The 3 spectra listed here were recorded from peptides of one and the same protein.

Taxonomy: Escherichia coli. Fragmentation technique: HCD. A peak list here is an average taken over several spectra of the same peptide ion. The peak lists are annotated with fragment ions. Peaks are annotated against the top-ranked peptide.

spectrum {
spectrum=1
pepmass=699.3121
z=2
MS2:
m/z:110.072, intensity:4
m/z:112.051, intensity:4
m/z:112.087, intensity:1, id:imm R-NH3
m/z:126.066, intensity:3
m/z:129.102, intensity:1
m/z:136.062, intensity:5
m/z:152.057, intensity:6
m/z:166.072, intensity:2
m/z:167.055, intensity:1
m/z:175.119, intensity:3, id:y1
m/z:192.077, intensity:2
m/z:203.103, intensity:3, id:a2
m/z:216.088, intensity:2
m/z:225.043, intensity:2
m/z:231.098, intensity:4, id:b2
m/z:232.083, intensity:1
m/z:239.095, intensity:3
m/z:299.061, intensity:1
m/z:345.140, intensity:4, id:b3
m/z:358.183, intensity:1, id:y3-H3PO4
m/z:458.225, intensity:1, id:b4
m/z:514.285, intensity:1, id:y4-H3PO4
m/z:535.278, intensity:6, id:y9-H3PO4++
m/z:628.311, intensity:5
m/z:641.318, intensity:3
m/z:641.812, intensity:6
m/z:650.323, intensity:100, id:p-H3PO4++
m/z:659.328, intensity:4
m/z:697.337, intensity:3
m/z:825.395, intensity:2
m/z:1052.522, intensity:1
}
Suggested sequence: TENLQAERNS(+79.97)R
Match confidence: near certain

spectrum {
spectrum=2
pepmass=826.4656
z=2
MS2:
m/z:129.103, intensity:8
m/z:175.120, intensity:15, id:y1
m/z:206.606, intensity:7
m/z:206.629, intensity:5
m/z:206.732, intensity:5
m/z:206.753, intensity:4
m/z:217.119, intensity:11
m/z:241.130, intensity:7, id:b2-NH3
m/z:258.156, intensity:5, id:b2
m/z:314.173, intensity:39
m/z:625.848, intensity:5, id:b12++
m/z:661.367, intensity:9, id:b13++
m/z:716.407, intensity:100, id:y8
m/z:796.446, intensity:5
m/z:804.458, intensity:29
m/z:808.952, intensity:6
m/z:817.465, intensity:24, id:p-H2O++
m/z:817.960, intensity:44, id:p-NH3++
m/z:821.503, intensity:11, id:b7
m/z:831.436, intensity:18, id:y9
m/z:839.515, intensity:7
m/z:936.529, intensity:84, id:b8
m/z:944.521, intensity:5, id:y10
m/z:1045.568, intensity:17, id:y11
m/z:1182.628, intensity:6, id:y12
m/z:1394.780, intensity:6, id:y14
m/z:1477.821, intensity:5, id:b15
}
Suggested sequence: TRLVHTLN(+0.98)GSGLAVGR
Match confidence: near certain

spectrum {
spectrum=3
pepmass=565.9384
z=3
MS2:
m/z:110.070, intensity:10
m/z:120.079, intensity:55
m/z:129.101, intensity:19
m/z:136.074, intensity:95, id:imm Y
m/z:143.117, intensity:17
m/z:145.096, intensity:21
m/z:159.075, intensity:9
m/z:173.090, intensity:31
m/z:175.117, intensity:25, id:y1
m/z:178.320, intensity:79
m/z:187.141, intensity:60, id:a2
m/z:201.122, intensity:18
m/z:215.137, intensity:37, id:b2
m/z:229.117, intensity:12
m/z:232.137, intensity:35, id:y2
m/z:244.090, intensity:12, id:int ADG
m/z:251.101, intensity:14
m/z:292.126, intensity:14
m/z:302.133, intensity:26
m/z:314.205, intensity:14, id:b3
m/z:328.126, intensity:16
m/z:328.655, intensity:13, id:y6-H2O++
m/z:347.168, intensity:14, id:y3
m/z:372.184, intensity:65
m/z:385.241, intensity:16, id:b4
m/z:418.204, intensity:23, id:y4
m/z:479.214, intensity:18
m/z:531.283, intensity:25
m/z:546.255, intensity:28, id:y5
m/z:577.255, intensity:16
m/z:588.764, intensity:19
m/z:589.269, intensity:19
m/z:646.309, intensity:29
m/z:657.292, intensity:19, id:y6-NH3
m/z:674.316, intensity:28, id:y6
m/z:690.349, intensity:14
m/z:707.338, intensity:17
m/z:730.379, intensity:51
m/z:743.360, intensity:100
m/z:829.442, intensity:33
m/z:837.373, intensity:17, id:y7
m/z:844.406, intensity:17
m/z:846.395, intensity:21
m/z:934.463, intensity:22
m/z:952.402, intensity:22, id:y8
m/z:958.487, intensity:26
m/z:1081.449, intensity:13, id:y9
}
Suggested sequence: TLVAVMEN(+0.98)YQQADGR
Match confidence: near certain

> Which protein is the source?
Serine--tRNA ligase (serS, P0A8L1).

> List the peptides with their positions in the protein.
TENLQAERNSR (44-54), TRLVHTLNGSGLAVGR (382-397), TLVAVMENYQQADGR (398-412).

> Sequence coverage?
42 of 430 residues, which is 10%.